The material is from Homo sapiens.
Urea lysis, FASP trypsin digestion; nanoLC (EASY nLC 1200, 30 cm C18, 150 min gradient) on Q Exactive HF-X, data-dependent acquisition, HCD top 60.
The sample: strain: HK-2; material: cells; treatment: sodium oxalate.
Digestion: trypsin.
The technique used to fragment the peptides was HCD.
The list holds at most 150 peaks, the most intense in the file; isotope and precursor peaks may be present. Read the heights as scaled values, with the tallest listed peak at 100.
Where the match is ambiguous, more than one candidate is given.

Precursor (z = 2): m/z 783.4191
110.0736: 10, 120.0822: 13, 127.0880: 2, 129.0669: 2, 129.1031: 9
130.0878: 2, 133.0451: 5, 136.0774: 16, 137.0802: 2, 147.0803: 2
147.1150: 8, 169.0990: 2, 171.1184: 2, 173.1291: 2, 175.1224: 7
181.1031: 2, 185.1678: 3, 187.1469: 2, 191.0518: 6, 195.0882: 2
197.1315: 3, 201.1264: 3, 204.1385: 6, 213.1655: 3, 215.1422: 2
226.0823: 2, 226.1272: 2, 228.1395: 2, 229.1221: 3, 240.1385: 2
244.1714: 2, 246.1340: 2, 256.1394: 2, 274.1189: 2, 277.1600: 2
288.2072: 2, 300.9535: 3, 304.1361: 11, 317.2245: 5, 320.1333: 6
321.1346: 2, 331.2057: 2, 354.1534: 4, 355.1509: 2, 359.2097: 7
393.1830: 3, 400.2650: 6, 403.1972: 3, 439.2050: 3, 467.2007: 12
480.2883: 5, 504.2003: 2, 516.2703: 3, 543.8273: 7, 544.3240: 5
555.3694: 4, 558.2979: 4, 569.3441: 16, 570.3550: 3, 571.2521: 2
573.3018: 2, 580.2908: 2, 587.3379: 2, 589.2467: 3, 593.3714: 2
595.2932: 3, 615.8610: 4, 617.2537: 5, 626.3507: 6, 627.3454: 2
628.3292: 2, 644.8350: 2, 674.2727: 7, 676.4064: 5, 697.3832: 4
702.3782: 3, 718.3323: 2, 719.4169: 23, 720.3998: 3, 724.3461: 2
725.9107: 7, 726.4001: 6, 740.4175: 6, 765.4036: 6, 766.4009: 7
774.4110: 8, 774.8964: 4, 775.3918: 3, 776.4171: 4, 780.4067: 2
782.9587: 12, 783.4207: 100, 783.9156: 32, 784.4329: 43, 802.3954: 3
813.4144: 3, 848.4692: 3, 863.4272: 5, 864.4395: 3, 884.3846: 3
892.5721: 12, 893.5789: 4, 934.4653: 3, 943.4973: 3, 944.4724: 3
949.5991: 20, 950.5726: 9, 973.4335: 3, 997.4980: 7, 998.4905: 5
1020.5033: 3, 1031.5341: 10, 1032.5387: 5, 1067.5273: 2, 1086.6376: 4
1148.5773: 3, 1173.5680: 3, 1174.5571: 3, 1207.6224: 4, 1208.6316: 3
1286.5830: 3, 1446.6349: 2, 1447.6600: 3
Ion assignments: 110.0736 is imm(H), 136.0774 is imm(Y), 137.0802 is imm(Y) iso1, 175.1224 is y1, 359.2097 is y3, 543.8273 is y10(2+), 544.3240 is y10(2+) iso1, 569.3441 is y5, 587.3379 is y11(2+), 595.2932 is b12-H2O(2+), 615.8610 is y12(2+), 697.3832 is y13(2+), 725.9107 is y14(2+), 774.4110 is precursor-H2O(2+), 774.8964 is precursor-NH3(2+), 775.3918 is precursor-NH3(2+) iso1, 884.3846 is b9, 892.5721 is y8, 893.5789 is y8 iso1, 949.5991 is y9, 997.4980 is b10, 1086.6376 is y10, 1207.6224 is b12, 1208.6316 is b12 iso1
Call: DGYGSHGPLLPLPSR [99%]
Modified residues: none
Molecular formula: C70H108N20O21
Matched intensity: 22%
Bond coverage: 11 of 14
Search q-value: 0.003
Protein: Heterogeneous nuclear ribonucleoprotein L-like (HNRNPLL, Q8WVV9)
Protein positions: 289-303
Organism: Homo sapiens
Precursor neutral mass: 1564.824 Da